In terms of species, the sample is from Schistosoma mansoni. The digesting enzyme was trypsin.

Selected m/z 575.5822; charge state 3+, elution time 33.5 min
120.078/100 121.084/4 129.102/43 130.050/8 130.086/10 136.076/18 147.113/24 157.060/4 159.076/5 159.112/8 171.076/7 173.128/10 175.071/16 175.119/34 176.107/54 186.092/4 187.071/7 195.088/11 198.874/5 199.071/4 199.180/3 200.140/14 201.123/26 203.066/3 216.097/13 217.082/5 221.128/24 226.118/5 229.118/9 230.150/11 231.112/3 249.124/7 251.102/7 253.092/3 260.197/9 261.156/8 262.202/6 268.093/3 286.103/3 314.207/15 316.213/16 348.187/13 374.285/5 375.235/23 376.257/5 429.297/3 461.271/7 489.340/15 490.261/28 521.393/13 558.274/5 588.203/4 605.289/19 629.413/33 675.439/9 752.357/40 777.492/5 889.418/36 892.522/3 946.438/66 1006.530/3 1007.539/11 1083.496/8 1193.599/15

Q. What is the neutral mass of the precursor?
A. The neutral mass is 1723.725 Da, from (m/z − 1.00728) × 3.

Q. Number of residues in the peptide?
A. Residues: 14.

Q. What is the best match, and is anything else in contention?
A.
* FTDYDHGHFDDTVR | secure

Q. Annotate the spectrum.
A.
- immonium Y, 136.076
- y1, 175.119
- a2, 221.128
- b2-H2O, 231.112
- b2, 249.124
- y3, 375.235
- y4, 490.261
- y5, 605.289
- y6, 752.357
- y7, 889.418
- y8, 946.438
- y9, 1083.496

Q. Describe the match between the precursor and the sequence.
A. The m/z should be 575.5815 in theory, so the error is +1.2 ppm.

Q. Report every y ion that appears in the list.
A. y1, y3, y4, y5, y6, y7, y8 and y9.

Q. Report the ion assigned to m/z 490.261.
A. m/z 490.261 represents y4, namely the last 4 residues (DTVR), charge 1+.